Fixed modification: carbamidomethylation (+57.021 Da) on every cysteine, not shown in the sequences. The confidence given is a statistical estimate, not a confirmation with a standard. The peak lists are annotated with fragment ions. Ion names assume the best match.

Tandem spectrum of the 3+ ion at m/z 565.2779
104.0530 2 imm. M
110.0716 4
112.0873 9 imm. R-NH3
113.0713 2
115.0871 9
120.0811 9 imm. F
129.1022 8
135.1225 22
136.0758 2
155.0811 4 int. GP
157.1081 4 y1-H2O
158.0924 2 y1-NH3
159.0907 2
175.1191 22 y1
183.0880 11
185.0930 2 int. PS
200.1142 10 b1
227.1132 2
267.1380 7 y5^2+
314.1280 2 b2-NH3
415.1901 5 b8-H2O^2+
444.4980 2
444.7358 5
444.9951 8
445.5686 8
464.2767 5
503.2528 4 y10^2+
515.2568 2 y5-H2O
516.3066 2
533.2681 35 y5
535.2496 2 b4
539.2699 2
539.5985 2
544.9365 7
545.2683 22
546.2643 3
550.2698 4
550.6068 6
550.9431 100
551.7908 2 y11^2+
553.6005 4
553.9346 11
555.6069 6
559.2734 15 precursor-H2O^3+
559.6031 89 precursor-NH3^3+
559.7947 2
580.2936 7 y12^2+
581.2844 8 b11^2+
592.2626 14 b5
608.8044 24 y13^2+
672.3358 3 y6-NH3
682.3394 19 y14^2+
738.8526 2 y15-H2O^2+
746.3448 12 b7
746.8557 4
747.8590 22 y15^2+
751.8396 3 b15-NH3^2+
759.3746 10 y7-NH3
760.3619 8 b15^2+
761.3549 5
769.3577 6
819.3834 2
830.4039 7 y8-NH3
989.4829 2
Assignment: (carb)-RMFGGPGTASRPSSSR [very strong]
Molecular formula: C68H112N26O23S | Calculated monoisotopic mass: 1692.8114 Da | Mass error: +0.3 ppm | Explained intensity: 57% | Bond coverage: 9 of 15 | Species: Homo sapiens | Precursor neutral mass: 1692.812 Da | Order not shown by the fragments: T8-R11, P12-S15

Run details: The biological material was derived from Homo sapiens. Proteolysis: trypsin. Precursor fragmentation: HCD.